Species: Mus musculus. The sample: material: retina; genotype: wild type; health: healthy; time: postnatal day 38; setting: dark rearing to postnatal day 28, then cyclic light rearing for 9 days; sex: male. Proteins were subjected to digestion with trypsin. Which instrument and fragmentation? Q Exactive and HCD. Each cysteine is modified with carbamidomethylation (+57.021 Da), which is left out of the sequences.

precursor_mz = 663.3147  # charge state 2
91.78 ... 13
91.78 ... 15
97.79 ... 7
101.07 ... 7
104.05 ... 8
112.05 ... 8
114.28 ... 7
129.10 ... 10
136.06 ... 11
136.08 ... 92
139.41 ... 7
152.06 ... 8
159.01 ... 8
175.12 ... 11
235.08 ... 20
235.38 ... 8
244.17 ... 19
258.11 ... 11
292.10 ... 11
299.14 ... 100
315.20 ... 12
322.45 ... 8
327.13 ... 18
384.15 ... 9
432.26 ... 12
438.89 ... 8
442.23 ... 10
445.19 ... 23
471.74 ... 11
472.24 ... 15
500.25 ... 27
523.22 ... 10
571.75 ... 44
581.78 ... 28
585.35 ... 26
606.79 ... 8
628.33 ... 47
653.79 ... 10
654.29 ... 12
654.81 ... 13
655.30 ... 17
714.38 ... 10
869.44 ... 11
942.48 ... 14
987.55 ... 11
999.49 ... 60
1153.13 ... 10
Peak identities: 244.17 [y2 +PK], 315.20 [y3 +A], 585.35 [y6 +GGR], 714.38 [y7 +E], 942.48 [y10 +GGN], 471.74 [y10++], 999.49 [y11 +G], 500.25 [y11++], 581.78 [y12++ +Y], 327.13 [b2 +YY], 384.15 [b3 +G], 129.10 [y1-H2O], 299.14 [a2], 136.08 [immonium Y]
Assignment: YYGGGNEGGRAPK
Estimated confidence: very high
Alternatives: none found
Molecular formula: C57H84N18O19 | Calculated mass: 1324.6160 Da | Matched intensity: 50% | Backbone bonds with an ion: 7 of 12 | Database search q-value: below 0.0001 | Taxon: Mus musculus | Order not fixed by the main ion series: G4-N6, G8-R10, P12-K13